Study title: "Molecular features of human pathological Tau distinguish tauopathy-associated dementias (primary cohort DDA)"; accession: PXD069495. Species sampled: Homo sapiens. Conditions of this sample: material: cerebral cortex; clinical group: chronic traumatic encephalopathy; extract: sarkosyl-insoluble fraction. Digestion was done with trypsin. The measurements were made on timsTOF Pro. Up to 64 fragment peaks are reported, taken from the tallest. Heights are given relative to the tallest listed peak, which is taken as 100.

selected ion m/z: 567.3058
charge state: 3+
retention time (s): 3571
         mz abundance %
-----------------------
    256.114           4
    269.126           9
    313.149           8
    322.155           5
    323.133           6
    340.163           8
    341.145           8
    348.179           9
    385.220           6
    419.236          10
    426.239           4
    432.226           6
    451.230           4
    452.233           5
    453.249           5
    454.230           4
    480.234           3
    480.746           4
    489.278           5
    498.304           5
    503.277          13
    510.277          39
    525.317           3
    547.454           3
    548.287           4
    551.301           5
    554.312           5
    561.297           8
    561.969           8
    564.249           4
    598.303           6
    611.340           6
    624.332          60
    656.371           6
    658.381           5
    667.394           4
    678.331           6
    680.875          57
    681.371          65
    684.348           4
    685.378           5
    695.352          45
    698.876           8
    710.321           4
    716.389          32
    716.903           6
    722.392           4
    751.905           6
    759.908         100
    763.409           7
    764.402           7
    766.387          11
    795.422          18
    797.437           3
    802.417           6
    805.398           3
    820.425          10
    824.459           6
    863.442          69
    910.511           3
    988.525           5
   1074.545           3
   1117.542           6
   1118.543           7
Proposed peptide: no reliable match